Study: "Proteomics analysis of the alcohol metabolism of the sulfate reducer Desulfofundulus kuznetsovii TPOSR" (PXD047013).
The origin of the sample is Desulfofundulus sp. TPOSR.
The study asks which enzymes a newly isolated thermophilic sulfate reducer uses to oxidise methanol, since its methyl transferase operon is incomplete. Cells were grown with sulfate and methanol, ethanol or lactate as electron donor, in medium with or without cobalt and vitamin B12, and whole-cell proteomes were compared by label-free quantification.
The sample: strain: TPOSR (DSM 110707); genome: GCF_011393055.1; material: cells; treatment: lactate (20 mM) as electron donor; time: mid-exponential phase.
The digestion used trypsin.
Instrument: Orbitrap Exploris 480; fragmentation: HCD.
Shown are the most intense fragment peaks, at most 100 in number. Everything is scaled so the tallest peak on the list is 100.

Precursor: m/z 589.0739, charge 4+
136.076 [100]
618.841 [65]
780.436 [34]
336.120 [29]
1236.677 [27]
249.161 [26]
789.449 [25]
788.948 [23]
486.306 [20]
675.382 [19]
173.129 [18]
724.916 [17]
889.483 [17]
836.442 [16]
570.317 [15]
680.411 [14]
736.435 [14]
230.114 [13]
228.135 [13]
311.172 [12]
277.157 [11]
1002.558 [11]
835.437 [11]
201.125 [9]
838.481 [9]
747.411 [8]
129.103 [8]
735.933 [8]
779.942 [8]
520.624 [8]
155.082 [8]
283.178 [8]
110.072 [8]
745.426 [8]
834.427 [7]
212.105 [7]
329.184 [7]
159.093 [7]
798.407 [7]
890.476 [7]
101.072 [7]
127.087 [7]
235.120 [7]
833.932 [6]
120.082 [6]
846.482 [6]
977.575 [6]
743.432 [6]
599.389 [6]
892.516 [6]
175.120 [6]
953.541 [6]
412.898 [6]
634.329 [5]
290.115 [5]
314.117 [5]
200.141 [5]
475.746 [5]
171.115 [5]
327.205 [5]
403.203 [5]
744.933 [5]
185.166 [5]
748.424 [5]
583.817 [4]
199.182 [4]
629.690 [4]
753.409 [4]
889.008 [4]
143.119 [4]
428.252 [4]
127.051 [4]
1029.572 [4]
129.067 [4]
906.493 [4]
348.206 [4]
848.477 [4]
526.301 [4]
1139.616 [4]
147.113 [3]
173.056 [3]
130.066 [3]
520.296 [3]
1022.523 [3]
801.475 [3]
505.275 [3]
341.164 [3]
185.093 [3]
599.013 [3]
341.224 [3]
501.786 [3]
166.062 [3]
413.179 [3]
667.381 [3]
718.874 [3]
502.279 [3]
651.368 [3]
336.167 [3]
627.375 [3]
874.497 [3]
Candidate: GDYLGATVQVIPHITNEIKER - 99%
Mods: none
Calculated monoisotopic mass: 2352.2438 Da
Mass error: +9.6 ppm
Backbone bonds with an ion: 12 of 20
Neutral mass: 2352.266 Da
Order not fixed by the main ion series: G1-D2, L4-A6, T15-E20
Matched peaks: imm. Q = 101.072, imm. H = 110.072, int. GA = 129.067, imm. Y = 136.076, int. LG-CO = 143.119, int. LG = 171.115, b2 = 173.056, int. TV-CO = 173.129, y1 = 175.120, int. VQ-CO = 200.141, int. TV = 201.125, int. GAT-H2O = 212.105, int. VQ = 228.135, int. GAT = 230.114, int. PH = 235.120, int. YL-CO = 249.161, int. YL = 277.157, int. VQV = 327.205, y5-NH3 2+ = 329.184, b3 = 336.120, int. IPH = 348.206, y10 3+ = 412.898, int. TVQV = 428.252, y8 2+ = 501.786, y13 3+ = 526.301, y9 2+ = 570.317, y10 2+ = 618.841, y11 2+ = 675.382, y12 2+ = 724.916, y13-H2O 2+ = 779.942, y13-NH3 2+ = 780.436, y13 2+ = 788.948, y13 2+ isotope = 789.449, y14 2+ = 838.481, y15 2+ = 889.008, y7 = 889.483, y8 = 1002.558, y9 = 1139.616, y10 = 1236.677